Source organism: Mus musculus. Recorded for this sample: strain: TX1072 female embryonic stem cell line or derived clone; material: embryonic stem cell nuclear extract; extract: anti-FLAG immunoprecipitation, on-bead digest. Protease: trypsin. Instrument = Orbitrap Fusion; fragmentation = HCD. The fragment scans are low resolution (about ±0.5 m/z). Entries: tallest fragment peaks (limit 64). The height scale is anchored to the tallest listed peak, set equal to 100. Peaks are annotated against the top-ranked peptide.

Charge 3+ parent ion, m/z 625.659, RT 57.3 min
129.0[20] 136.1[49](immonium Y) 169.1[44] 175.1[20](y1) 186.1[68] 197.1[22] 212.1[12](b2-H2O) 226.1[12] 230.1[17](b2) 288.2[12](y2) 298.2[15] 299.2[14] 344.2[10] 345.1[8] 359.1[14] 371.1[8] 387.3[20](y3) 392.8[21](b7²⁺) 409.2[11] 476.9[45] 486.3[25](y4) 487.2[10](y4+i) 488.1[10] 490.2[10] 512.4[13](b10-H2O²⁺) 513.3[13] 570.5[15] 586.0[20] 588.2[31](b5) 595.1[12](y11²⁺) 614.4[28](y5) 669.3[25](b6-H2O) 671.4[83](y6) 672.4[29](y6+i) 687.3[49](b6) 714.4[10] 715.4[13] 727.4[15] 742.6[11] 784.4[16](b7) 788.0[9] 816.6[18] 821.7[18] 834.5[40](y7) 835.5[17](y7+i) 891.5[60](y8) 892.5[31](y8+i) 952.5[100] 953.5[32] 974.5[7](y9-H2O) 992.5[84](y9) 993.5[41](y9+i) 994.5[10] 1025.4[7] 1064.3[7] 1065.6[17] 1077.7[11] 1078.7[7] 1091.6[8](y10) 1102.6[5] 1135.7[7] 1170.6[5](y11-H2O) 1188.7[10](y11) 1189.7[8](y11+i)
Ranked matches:
1) TQDQDVPVTGYGQVVLR [confident]
Monoisotopic mass: 1873.9534 Da | Share of listed intensity explained: 55% | Cleavages seen: 13 of 16